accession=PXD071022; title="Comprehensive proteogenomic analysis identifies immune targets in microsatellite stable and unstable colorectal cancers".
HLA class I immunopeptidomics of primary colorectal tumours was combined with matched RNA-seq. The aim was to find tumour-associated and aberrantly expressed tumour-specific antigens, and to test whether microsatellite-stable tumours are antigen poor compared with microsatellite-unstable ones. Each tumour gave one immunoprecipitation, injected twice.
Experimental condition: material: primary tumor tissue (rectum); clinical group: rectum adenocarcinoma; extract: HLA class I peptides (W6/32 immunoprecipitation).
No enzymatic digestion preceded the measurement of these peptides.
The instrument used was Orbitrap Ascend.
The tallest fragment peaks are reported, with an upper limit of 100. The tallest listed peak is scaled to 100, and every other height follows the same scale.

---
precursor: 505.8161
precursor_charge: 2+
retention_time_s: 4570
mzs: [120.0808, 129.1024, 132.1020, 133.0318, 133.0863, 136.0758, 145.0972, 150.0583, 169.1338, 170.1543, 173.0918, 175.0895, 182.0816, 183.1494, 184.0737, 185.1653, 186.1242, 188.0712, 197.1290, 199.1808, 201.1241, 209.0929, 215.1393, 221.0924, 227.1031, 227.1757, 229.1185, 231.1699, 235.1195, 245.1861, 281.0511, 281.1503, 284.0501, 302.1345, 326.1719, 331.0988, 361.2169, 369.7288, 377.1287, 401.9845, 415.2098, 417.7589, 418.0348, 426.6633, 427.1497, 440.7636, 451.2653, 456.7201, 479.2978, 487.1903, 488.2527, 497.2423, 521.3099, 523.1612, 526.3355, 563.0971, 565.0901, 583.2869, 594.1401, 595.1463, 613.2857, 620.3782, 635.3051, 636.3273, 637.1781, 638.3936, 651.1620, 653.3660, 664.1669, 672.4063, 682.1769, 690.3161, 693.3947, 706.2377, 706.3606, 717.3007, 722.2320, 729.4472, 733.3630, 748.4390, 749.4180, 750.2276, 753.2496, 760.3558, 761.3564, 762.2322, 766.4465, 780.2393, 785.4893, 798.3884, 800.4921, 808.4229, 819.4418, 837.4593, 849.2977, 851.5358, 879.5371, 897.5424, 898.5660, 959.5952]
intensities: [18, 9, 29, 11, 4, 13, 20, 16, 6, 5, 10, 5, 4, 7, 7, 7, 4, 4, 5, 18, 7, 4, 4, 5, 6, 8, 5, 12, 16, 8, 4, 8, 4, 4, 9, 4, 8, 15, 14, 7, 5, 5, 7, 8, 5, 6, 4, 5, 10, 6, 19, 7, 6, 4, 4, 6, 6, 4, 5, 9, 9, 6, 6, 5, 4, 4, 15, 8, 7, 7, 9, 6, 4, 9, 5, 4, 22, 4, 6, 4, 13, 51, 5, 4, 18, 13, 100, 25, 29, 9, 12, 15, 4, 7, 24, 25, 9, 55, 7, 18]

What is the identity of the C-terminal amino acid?
Leucine or isoleucine, i.e. L/I.

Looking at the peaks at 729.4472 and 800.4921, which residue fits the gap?
The match is alanine (A): gap 71.0449, residue mass 71.0371.

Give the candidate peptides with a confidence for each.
{"LPAKVEQIL": "almost certain"}

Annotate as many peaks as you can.
132.1020 (y1), 183.1494 (a2), 197.1290 (b4-NH3²⁺), 227.1757 (y2-H2O), 245.1861 (y2), 440.7636 (y8-NH3²⁺), 620.3782 (b6-H2O), 638.3936 (b6), 653.3660 (internal PAKVEQ), 729.4472 (y6), 748.4390 (b7-H2O), 749.4180 (b7-NH3), 766.4465 (b7), 800.4921 (y7), 851.5358 (a8), 879.5371 (b8), 897.5424 (y8)

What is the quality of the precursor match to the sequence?
Error in ppm: +0.5 (calculated m/z 505.8159).

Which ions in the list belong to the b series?
b6, b7 and b8.

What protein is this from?
Chromodomain-helicase-DNA-binding protein 1 (CHD1, O14646), residues 706 to 714; the same sequence is also encoded elsewhere (other genes: 1).